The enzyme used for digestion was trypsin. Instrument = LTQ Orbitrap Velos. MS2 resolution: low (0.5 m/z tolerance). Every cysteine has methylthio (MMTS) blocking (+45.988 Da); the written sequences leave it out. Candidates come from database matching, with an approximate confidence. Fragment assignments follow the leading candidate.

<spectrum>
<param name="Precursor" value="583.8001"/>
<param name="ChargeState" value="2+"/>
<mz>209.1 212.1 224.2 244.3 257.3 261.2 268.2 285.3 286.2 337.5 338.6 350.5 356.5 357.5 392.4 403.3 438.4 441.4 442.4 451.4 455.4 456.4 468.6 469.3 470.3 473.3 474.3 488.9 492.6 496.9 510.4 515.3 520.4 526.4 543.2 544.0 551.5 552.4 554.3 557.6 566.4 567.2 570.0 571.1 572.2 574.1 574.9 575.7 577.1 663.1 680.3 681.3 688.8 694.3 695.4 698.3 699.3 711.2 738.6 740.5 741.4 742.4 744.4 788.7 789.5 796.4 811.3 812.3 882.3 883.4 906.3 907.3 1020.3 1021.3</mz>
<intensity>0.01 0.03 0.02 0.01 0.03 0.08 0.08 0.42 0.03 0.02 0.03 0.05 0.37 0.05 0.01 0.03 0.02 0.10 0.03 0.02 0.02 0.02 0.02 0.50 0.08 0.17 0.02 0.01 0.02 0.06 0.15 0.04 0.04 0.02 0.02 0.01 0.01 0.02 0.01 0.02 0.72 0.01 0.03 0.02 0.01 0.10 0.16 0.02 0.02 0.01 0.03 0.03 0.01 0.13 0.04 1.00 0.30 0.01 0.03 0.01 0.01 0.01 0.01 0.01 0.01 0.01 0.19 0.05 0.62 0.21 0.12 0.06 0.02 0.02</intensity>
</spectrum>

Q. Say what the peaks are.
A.
  698.3 y6
  566.4 b5
  882.3 y8
  469.3 b4
  285.3 b2
  356.5 b3
  699.3 y6 iso1
  883.4 y8 iso1
  811.3 y7
  473.3 y4
  574.9 precursor-H2O²⁺
  510.4 y9²⁺
  694.3 b6
  906.3 b8
  441.4 a4
  470.3 b4 iso1
  261.2 y2
  907.3 b8 iso1
  812.3 y7 iso1
  357.5 b3 iso1
  695.4 b6 iso1
  680.3 y6-H2O
  257.3 a2
  474.3 y4 iso1
  451.4 b4-H2O
  1020.3 b9
  455.4 y4-H2O
  1021.3 b9 iso1
  567.2 b5 iso1

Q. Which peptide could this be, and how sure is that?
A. FHAIPQPDNK (confident, 99%)